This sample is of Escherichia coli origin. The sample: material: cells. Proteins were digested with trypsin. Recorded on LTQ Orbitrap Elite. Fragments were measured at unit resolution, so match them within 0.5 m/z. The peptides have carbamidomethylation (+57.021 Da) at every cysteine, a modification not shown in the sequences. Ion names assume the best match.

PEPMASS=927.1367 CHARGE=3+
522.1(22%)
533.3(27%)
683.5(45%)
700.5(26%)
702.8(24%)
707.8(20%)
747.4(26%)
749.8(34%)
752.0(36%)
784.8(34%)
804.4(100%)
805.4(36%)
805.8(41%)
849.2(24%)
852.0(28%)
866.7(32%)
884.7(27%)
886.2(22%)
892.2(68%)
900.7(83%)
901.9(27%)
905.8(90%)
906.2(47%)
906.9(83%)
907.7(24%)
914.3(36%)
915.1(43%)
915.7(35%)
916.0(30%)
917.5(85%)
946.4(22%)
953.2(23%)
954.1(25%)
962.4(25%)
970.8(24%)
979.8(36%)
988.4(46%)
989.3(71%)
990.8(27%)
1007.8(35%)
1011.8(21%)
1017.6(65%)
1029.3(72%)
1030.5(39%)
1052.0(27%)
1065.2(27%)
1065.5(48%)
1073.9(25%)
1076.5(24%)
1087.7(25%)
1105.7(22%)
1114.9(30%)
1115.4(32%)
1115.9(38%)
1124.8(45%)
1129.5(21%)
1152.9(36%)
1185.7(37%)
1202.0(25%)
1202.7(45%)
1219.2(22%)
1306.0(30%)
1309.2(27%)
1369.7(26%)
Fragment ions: 533.3 [y5], 747.4 [y7 +LT], 804.4 [y8 +G], 917.5 [y9 +L], 683.5 [y13++], 962.4 [y18++], 884.7 [y24+++], 707.8 [b12++], 988.4 [b17++], 1073.9 [b19++ +GL], 1152.9 [b21++ +TG], 1202.0 [b22++ +V], 953.2 [y18-H2O++], 805.4 [y8 13C]
Putative peptide: QAQTQHYSQDNLFSTLLGLTGVETK - probable
PTMs: none; Elemental formula: C121H191N33O42; Calculated mass: 2778.3824 Da; Precursor mass error: +2.1 ppm; Cleavages seen: 10 of 24; Observed mass: 2778.388 Da